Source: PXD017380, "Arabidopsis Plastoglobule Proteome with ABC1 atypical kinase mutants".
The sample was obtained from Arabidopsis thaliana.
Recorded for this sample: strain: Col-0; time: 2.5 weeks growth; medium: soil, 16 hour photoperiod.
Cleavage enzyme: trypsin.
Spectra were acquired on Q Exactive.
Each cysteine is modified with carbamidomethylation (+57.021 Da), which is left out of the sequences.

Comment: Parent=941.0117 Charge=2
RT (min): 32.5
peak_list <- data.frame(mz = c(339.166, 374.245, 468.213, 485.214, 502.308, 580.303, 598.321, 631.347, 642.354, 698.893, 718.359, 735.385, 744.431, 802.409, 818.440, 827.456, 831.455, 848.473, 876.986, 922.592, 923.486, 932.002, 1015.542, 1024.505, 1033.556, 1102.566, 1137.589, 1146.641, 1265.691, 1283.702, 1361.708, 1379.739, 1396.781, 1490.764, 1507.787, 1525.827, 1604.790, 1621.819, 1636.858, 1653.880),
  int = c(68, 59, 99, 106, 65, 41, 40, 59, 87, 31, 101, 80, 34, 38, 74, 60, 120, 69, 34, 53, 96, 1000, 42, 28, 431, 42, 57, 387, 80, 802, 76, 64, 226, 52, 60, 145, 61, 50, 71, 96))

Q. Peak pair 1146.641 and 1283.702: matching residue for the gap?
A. The gap equals 137.061 and corresponds to histidine (H), which has a residue mass of 137.059.

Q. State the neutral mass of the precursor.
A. Multiplying (m/z − 1.00728) by 2 gives a neutral mass of 1880.009 Da.

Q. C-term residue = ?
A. Lysine (K)

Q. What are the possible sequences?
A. {"QVQEIHLTTSLEQGGIK": 0.99}

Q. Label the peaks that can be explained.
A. 339.166 b_3-NH3 | 374.245 y_4 | 468.213 b_4-NH3 | 502.308 y_5 | 580.303 b_5-H2O | 598.321 b_5 | 631.347 y_6 | 642.354 y_12^2 | 698.893 y_13^2 | 718.359 b_6-NH3 | 735.385 b_6 | 744.431 y_7 | 802.409 b_15-H2O^2 | 818.440 y_15-H2O^2 | 827.456 y_15^2 | 831.455 y_8 | 848.473 b_7 | 876.986 y_16^2 | 932.002 parent-H2O^2 | 1015.542 y_10-H2O | 1033.556 y_10 | 1137.589 b_10 | 1146.641 y_11 | 1265.691 y_12-H2O | 1283.702 y_12 | 1361.708 b_12-H2O | 1379.739 b_12 | 1396.781 y_13 | 1490.764 b_13-NH3 | 1507.787 b_13 | 1525.827 y_14 | 1604.790 b_15-NH3 | 1621.819 b_15 | 1636.858 y_15-NH3 | 1653.880 y_15

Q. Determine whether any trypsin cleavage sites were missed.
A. No site was missed.

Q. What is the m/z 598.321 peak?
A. That peak, m/z 598.321, is b_5: the first 5 residues (QVQEI), charge 1+.

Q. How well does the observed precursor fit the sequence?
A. Against the calculated m/z of 941.0074, the error is +4.5 ppm.

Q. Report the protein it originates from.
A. (thale cress) hypothetical protein (AT9943_LOCUS11870, A0A7G2ES73), residues 362 to 378; it is shared, with other genes numbering 1.